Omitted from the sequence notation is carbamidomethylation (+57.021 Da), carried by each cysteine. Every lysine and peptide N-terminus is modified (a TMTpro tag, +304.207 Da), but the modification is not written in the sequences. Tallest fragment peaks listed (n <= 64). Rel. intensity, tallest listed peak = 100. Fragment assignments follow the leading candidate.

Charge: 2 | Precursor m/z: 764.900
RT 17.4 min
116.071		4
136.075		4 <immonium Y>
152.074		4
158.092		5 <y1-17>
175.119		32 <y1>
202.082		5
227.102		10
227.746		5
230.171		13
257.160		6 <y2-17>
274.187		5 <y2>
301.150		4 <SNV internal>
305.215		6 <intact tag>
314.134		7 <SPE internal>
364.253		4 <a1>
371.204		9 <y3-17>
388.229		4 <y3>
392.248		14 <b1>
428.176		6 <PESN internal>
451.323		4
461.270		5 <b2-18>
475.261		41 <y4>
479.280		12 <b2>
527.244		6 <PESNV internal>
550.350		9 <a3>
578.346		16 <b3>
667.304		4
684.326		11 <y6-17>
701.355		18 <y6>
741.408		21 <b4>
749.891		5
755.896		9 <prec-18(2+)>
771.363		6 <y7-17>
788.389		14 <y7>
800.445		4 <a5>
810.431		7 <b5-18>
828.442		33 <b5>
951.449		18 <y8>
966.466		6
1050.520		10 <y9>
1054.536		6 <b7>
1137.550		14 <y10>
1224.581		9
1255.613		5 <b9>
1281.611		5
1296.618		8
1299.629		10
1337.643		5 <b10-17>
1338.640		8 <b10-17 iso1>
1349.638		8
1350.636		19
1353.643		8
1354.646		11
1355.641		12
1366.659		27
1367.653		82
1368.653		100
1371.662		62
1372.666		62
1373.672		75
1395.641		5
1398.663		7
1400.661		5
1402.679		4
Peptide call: SSVYSPESNVR (very strong, 99%)
Modifications: only the fixed ones | Chemical formula: C59[13C]7H106N16[15N]2O23 | Bonds covered: 9 of 10 | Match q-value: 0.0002 | Taxon: Homo sapiens | Residues whose order the peaks leave open: P6-E7

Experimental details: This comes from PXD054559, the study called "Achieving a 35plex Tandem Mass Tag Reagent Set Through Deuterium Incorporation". The analysed material came from Homo sapiens. Sample details: material: cells. Enzymatic digestion was performed using trypsin. Fragmentation by HCD.